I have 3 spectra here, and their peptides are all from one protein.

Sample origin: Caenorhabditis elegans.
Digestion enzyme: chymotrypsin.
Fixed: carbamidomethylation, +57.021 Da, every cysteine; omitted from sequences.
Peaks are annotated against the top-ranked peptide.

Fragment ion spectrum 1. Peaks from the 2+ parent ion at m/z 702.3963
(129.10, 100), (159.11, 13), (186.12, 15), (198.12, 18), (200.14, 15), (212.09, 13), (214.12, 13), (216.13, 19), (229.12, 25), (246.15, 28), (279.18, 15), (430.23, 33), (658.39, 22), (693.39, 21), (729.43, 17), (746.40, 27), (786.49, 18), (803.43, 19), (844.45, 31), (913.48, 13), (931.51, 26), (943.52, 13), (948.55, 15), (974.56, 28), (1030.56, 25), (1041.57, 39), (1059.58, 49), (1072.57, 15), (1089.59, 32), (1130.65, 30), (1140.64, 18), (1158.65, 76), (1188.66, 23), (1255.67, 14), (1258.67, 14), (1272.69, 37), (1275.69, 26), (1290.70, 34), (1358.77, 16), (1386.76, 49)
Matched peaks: [(246.15, "y2 +NL"), (658.39, "y6"), (786.49, "y7 +K"), (974.56, "y9 +ST"), (1089.59, "y10 +D"), (1188.66, "y11 +V"), (1275.69, "y12 +S"), (216.13, "b2 +KS"), (430.23, "b4 +VD"), (746.40, "b7 +STK"), (803.43, "b8 +G"), (1059.58, "b10 +KQ"), (1158.65, "b11 +V"), (1272.69, "b12 +N"), (229.12, "y2-17"), (1072.57, "y10-17"), (1258.67, "y12-17"), (198.12, "b2-18"), (1041.57, "b10-18"), (1140.64, "b11-18"), (1255.67, "b12-17"), (1130.65, "a11"), (693.39, "precursor-18^2+"), (186.12, "KG internal"), (214.12, "VN internal")]
Rank 1: KSVDSTKGKQVNL - 99%

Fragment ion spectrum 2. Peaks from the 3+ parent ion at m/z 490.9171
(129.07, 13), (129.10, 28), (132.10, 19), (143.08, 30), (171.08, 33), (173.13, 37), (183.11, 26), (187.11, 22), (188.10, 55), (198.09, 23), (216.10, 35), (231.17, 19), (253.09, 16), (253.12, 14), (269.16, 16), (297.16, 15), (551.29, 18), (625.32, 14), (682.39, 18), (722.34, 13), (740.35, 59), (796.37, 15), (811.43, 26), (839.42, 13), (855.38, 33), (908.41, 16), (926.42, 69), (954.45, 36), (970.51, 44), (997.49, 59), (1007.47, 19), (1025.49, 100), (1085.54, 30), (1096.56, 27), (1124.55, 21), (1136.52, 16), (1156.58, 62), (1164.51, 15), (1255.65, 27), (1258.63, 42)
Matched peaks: [(132.10, "y1 +L"), (231.17, "y2 +V"), (682.39, "y6"), (970.51, "y8 +CK"), (1085.54, "y9 +D"), (1156.58, "y10 +A"), (1255.65, "y11 +V"), (216.10, "b2 +NT"), (198.09, "b2-18"), (297.16, "b3-18"), (188.10, "a2")]
Rank 1: NTVADCKKAHDVL - 99%

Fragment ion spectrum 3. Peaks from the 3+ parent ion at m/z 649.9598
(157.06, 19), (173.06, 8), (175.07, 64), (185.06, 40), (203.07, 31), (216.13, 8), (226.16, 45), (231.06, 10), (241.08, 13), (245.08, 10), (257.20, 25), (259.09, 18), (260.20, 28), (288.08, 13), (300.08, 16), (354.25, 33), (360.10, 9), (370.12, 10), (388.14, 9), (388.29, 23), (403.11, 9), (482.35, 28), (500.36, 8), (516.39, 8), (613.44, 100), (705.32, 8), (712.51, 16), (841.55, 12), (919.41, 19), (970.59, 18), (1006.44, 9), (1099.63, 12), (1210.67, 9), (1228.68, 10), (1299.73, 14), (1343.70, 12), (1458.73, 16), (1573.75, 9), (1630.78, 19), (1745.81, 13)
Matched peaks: [(260.20, "y2 +KL"), (388.29, "y3 +K"), (516.39, "y4 +K"), (613.44, "y5 +P"), (712.51, "y6 +V"), (841.55, "y7 +E"), (970.59, "y8 +E"), (1099.63, "y9 +E"), (1228.68, "y10 +E"), (1343.70, "y11 +D"), (1458.73, "y12 +D"), (1573.75, "y13 +D"), (1630.78, "y14 +G"), (1745.81, "y15 +D"), (203.07, "b2 +DS"), (1210.67, "y10-18"), (185.06, "b2-18"), (300.08, "b3-18"), (175.07, "a2"), (173.06, "DG internal"), (226.16, "PK internal"), (231.06, "DD internal"), (241.08, "EE-18 internal"), (245.08, "DE internal"), (257.20, "KK internal"), (259.09, "EE internal"), (288.08, "DGD internal"), (354.25, "PKK internal"), (360.10, "DDE internal"), (370.12, "EEE-18 internal"), (388.14, "EEE internal"), (403.11, "DGDD internal"), (482.35, "PKKK internal")]
Rank 1: DSDGDDDEEEEVPKKKL - 99%

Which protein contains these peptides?
Nucleolin homolog 1 (nucl-1, O45181).

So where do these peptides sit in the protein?
DSDGDDDEEEEVPKKKL (195-211), KSVDSTKGKQVNL (330-342), NTVADCKKAHDVL (593-605).

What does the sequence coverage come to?
The protein has 798 residues and they cover 43 of them (5%).